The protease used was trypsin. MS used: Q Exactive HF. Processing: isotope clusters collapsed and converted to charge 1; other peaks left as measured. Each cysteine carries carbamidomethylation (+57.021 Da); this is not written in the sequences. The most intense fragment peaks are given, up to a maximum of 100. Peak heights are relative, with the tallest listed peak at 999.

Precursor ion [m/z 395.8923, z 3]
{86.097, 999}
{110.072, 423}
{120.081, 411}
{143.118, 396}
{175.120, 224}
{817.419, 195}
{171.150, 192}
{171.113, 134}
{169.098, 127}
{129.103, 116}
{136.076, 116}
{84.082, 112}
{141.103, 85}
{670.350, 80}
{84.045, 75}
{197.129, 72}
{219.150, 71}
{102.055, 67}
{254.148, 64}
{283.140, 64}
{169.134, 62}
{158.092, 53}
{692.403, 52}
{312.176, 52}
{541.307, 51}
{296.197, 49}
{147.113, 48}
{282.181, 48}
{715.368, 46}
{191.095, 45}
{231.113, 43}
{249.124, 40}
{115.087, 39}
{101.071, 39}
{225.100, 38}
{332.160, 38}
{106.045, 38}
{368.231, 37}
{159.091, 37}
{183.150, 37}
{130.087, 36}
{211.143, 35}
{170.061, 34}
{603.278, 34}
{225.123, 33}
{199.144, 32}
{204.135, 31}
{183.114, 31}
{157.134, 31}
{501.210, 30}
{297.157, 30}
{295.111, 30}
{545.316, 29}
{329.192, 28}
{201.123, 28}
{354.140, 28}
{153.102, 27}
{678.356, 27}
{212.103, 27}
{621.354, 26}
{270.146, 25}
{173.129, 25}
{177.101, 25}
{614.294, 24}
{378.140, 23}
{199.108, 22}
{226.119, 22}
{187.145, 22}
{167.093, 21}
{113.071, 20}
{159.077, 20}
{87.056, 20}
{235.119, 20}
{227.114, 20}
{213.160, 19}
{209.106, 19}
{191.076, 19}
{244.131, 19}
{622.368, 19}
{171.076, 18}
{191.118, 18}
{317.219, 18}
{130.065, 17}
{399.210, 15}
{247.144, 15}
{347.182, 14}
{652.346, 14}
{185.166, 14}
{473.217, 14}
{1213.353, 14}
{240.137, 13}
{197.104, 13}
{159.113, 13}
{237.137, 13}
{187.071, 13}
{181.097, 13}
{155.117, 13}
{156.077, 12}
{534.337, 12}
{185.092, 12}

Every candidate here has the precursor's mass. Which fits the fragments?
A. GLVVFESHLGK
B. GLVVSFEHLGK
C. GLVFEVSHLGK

The answer is A. The number of matched b and y ions is 8 for A, 6 for B and 6 for C.

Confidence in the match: 99%
Marked peaks: 84.045 is immonium E-H2O; 84.082 is immonium K-NH3; 86.097 is immonium L/I; 102.055 is immonium E; 110.072 is immonium H; 120.081 is immonium F; 129.103 is y1-H2O; 130.087 is y1-NH3; 143.118 is a2; 147.113 is y1; 153.102 is b2-H2O; 159.113 is y3(2+); 171.113 is b2; 171.150 is internal VV-CO; 185.166 is internal LV-CO; 197.104 is internal SH-CO; 199.144 is internal VV; 204.135 is y2; 213.160 is internal LV; 219.150 is internal VF-CO; 225.100 is internal SH; 247.144 is internal VF; 317.219 is y3; 354.140 is internal ESH; 501.210 is internal FESH; 541.307 is y5; 652.346 is y6-H2O; 670.350 is y6; 817.419 is y7